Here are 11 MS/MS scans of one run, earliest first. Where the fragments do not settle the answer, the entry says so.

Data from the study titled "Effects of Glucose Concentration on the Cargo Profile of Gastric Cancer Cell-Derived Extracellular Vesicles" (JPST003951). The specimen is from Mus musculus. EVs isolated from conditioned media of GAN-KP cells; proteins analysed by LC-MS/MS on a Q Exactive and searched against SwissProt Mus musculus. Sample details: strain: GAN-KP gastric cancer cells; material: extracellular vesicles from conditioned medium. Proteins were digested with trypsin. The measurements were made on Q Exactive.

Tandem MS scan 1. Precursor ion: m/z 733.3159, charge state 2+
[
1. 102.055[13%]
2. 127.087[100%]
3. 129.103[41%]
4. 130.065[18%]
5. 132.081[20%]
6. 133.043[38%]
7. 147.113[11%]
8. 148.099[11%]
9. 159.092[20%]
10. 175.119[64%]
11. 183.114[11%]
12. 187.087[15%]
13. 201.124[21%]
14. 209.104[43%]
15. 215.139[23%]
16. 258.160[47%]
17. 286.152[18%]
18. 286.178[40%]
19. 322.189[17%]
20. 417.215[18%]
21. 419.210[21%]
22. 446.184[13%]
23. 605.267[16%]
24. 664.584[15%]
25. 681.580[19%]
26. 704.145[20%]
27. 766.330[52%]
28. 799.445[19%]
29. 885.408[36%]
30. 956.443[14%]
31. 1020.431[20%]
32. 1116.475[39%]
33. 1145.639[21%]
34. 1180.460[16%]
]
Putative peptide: VWC[Carbamidomethyl]ATNEGEPM[Oxidation]R
Est. probability: 90%
Chemical formula: C60H92N18O21S2
Explained intensity: 37%
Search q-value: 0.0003
Species: Mus musculus
Assignments:
y1: 175.119
y3: 419.210
y5: 605.267
y9: 1020.431
y10: 1180.460
b2: 286.152
b3: 446.184
y9-CH4SO: 956.443
y10-CH4SO: 1116.475
a2: 258.160
immonium E: 102.055
immonium C(cam): 133.043
immonium W: 159.092

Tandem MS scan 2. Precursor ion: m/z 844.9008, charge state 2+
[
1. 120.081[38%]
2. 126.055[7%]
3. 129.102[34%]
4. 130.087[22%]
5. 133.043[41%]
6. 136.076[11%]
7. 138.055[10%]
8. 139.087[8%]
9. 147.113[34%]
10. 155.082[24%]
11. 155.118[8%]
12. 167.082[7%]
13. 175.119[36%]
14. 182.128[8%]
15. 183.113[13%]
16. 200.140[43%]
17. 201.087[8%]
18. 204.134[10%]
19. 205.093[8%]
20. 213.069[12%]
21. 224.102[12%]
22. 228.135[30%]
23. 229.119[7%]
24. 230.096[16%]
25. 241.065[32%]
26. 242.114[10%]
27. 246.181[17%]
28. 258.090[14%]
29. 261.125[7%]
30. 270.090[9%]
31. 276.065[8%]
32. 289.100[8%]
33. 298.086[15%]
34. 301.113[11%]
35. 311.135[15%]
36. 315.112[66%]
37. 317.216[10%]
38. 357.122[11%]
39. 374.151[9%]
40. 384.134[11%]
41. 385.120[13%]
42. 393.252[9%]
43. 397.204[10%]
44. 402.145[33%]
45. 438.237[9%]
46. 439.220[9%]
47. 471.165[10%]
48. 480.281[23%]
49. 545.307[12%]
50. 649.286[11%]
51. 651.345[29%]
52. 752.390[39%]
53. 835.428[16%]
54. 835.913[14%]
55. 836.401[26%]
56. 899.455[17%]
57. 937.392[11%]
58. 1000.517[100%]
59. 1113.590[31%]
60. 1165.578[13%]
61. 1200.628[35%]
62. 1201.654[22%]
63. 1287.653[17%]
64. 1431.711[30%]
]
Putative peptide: C[Carbamidomethyl]PGSSSITFTGNSFVK
Est. probability: 99%
Chemical formula: C73H113N19O25S
Explained intensity: 59%
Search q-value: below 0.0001
Species: Mus musculus
Assignments:
y1: 147.113
y2: 246.181
y3: 393.252
y4: 480.281
y6: 651.345
y7: 752.390
y8: 899.455
y9: 1000.517
y10: 1113.590
y11: 1200.628
y12: 1287.653
y14: 1431.711
b2: 258.090
b3: 315.112
b4: 402.145
b9: 937.392
y1-H2O: 129.102
y1-NH3: 130.087
b4-H2O: 384.134
b5-H2O: 471.165
a1: 133.043
a2: 230.096
a4: 374.151
internal PG: 155.082
internal PGS-H2O: 224.102
internal PGS: 242.114
immonium F: 120.081

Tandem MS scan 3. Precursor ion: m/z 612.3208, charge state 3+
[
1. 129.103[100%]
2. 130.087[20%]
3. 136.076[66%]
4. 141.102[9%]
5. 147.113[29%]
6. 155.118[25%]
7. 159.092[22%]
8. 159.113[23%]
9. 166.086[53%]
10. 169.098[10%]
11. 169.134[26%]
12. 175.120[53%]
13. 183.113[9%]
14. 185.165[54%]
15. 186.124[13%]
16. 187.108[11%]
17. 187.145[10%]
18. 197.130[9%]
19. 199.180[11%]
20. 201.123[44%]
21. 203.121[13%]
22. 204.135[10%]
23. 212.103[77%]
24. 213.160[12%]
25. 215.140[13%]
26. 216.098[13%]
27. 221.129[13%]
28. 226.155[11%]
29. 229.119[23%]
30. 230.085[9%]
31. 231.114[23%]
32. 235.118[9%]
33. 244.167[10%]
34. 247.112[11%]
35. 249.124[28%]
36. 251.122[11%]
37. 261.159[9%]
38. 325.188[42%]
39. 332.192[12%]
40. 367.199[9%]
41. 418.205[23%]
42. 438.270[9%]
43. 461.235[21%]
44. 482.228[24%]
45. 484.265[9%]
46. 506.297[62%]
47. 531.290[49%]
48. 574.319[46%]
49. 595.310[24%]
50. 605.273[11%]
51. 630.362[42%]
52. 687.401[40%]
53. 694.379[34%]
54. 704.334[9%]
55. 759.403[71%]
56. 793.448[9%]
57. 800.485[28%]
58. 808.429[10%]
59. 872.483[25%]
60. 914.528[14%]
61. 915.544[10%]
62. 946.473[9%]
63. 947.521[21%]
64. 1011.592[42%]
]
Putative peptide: VMAGKVEM[Oxidation]TLEVLNER
Est. probability: 75%
Alternatives: VM[Oxidation]AGKVEMTLEVLNER 15%
These differ only in where the modification sits.
Species: Mus musculus
Assignments (best match):
y1: 175.120
y3: 418.205
y4: 531.290
y5: 630.362
y6: 759.403
y7: 872.483
b2: 231.114
b9^2: 482.228
a2: 203.121

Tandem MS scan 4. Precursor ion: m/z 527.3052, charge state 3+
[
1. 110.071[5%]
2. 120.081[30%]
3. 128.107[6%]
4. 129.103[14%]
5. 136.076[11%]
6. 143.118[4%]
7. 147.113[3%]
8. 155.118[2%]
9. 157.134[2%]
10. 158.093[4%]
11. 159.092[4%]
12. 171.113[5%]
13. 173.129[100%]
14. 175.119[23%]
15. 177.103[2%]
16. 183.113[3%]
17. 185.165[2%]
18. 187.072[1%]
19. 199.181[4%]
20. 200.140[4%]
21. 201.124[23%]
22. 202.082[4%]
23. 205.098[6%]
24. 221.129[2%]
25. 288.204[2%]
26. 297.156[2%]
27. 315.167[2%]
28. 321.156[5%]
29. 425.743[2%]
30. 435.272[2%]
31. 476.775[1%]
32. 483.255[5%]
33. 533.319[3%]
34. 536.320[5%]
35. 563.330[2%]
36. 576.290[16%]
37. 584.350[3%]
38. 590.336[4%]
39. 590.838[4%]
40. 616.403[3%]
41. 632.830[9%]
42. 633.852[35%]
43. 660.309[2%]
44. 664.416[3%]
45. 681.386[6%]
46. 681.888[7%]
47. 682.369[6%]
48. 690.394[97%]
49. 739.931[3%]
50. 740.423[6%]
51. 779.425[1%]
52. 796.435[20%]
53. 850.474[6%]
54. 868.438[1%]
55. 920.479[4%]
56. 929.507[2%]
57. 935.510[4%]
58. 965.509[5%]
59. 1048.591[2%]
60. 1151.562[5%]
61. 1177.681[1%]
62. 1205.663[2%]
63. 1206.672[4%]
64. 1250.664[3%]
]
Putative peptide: TVISNLRPFTLYR
Est. probability: 99%
Chemical formula: C73H118N20O19
Explained intensity: 70%
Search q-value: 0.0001
Species: Mus musculus
Assignments:
y1: 175.119
y6: 796.435
y7^2: 476.775
y8^2: 533.319
y9^2: 590.336
y10^2: 633.852
y11^2: 690.394
y12^2: 739.931
b2: 201.124
y1-NH3: 158.093
y2-NH3: 321.156
y7-NH3: 935.510
y8-NH3: 1048.591
y11-H2O^2: 681.386
y11-NH3^2: 681.888
b2-H2O: 183.113
a2: 173.129
internal SN: 202.082
internal ISN-H2O: 297.156
internal ISN: 315.167
immonium F: 120.081
immonium Y: 136.076
y9^2+i: 590.838

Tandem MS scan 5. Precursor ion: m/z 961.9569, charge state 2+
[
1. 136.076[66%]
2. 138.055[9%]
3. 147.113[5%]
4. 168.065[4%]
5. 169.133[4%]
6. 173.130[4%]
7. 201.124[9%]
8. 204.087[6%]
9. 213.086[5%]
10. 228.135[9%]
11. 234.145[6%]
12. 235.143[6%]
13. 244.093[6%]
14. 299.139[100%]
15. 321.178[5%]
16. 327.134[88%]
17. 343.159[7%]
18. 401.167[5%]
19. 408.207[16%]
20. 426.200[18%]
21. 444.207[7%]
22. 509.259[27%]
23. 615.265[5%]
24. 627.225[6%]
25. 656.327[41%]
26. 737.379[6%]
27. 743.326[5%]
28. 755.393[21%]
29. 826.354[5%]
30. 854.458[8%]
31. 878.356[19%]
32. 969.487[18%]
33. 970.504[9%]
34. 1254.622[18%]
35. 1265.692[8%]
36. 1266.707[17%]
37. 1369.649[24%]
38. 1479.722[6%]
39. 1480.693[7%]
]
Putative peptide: YYVQDGDLDVVFTSSSK
Est. probability: 99%
Chemical formula: C86H127N19O31
Explained intensity: 79%
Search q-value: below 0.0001
Species: Mus musculus
Assignments:
y1: 147.113
y2: 234.145
y3: 321.178
y4: 408.207
y5: 509.259
y6: 656.327
y7: 755.393
y8: 854.458
y9: 969.487
y12: 1254.622
y13: 1369.649
b2: 327.134
b3: 426.200
y7-H2O: 737.379
y14-NH3: 1480.693
a2: 299.139
internal VQ: 228.135
internal QD: 244.093
internal VQD: 343.159
internal DGDL: 401.167
immonium Y: 136.076

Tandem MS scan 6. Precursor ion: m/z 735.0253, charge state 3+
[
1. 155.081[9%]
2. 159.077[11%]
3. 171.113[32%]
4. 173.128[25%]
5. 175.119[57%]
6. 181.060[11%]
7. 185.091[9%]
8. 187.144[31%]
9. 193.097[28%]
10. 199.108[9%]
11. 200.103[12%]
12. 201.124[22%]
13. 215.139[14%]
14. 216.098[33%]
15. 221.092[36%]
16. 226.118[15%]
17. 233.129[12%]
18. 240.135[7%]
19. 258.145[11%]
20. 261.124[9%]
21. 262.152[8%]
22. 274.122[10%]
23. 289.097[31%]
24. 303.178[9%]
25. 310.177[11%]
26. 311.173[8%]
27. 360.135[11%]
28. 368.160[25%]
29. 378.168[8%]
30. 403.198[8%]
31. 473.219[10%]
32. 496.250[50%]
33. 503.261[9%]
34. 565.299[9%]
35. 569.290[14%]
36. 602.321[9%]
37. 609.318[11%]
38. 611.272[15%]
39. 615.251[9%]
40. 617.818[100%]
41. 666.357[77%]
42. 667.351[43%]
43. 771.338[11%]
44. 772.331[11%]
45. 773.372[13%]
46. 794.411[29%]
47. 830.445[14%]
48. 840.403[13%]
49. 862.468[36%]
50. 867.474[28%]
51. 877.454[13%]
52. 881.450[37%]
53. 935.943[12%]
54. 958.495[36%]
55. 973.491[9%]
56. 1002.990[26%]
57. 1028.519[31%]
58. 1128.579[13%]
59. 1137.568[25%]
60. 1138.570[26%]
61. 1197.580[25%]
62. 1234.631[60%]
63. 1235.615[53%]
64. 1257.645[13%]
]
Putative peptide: TPGGDGFSLHPPYFNLAEGAR
Est. probability: 90%
Chemical formula: C100H143N27O30
Explained intensity: 27%
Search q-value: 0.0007
Species: Mus musculus
Assignments:
y1: 175.119
y3: 303.178
y5: 503.261
y8: 877.454
y10: 1137.568
y10^2: 569.290
y11: 1234.631
y11^2: 617.818
y19^2: 1002.990
b2: 199.108
a2: 171.113
y10+i: 1138.570

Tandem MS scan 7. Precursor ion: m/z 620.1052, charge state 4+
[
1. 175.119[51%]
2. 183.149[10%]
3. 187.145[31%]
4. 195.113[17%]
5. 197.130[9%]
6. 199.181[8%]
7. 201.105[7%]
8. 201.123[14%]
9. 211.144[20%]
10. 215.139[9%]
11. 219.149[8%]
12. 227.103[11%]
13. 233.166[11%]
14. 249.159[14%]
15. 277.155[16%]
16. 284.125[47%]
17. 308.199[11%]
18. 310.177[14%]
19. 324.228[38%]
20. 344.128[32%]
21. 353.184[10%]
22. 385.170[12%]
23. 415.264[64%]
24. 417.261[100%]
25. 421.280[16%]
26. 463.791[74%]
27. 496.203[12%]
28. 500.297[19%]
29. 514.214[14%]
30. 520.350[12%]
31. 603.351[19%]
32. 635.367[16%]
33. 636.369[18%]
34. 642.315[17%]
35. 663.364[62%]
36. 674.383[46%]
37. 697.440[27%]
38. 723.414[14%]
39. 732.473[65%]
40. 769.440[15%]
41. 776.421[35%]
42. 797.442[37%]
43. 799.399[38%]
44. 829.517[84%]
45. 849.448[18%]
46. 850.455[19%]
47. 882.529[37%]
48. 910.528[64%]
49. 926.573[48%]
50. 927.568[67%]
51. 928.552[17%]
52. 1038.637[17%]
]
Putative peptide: RLFPPWIKPADTEPPPLLVYK
Est. probability: 90%
Chemical formula: C122H185N27O28
Explained intensity: 55%
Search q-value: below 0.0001
Species: Mus musculus
Assignments:
y2: 310.177
y6: 732.473
y7: 829.517
y7^2: 415.264
y8: 926.573
y8^2: 463.791
b3: 417.261
b6: 797.442
b7: 910.528
b8: 1038.637
b13^2: 776.421
b19^3: 723.414
internal PL-CO: 183.149
internal PP: 195.113
internal PL: 211.144
internal EP: 227.103
internal PAD: 284.125
internal PPL: 308.199
internal PLL: 324.228
internal PADT: 385.170
internal PPLL: 421.280
internal PADTE: 514.214
internal PPLLV: 520.350

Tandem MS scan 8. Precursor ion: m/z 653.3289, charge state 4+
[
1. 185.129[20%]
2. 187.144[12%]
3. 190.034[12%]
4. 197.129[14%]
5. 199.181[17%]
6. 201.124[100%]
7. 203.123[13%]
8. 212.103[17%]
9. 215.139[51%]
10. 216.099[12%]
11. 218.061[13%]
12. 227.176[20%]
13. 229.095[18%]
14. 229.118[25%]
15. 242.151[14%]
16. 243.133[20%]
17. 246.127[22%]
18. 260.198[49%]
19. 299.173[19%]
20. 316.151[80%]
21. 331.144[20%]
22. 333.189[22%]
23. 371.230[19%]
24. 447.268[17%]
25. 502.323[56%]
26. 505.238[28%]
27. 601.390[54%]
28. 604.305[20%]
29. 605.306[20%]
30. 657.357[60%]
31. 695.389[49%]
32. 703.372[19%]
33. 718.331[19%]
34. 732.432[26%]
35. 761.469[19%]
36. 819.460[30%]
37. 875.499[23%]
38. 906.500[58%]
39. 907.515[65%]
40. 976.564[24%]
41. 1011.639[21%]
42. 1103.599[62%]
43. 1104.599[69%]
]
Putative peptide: TKDLQAIC[Carbamidomethyl]GLSC[Carbamidomethyl]DELSSMVLELK
Est. probability: 90%
Chemical formula: C109H188N28O39S3
Explained intensity: 28%
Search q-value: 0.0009
Species: Mus musculus
Assignments:
y2: 260.198
y4: 502.323
y5: 601.390
y6: 732.432
y7: 819.460
y8: 906.500
b6: 657.357
y3-H2O: 371.230
internal IC[Carbamidomethyl]G: 331.144

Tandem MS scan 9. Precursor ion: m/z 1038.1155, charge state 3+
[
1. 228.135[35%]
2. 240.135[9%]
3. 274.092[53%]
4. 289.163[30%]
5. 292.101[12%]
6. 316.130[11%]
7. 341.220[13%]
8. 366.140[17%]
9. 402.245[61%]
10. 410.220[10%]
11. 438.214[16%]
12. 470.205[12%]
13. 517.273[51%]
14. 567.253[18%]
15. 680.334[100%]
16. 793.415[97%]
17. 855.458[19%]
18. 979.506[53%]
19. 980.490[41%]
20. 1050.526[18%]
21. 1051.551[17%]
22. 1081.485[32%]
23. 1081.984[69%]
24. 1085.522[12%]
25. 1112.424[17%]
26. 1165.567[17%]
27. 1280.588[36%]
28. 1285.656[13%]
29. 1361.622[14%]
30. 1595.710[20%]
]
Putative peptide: AASPSEM[Oxidation]TC[Carbamidomethyl]PPGWEWEDDAWIYDINR
Est. probability: 90%
Chemical formula: C137H190N34O46S2
Explained intensity: 73%
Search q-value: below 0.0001
Species: Mus musculus
Assignments:
y2: 289.163
y3: 402.245
y4: 517.273
y5: 680.334
y6: 793.415
y7: 979.506
y8: 1050.526
y9: 1165.567
y10: 1280.588
y12: 1595.710
y17^2: 1081.485
internal IN: 228.135
internal WE: 316.130
internal PPGW: 438.214
internal PGWE: 470.205
internal PPGWE: 567.253
y17^2+i: 1081.984

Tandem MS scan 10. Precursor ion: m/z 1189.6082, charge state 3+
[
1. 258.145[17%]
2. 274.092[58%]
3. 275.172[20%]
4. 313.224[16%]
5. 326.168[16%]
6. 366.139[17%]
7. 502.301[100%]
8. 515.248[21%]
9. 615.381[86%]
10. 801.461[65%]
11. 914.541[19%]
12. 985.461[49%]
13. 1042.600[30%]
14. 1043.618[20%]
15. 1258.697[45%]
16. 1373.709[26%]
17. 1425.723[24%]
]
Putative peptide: EGSLQVGNEAPVTGSSPLGATQLDTDGALWLGGLQK
Est. probability: 90%
Chemical formula: C154H248N42O55
Explained intensity: 76%
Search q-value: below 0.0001
Species: Mus musculus
Assignments:
y2: 275.172
y5: 502.301
y6: 615.381
y7: 801.461
y8: 914.541
y10: 1042.600
y12: 1258.697
y13: 1373.709
b5: 515.248
b10: 985.461
y2-NH3: 258.145

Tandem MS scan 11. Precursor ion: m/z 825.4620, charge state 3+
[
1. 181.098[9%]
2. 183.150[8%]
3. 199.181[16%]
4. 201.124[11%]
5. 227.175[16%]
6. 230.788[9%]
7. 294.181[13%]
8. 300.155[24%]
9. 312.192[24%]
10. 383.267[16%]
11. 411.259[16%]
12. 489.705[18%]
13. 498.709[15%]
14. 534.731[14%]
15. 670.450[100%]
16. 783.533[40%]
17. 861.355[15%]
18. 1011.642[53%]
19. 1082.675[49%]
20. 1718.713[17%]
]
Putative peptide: FDC[Carbamidomethyl]NSISTAAVLLADILPTLVIK
Est. probability: 60%
Alternatives: something unlisted 40%
Assignments:
y6: 670.450
y7: 783.533
y9: 1011.642
y10: 1082.675
y7-H2O^2: 383.267
internal LL-CO: 199.181
internal SI: 201.124
internal LL: 227.175
internal LPT-H2O: 294.181
internal LAD: 300.155
internal LPT: 312.192
internal PTLV: 411.259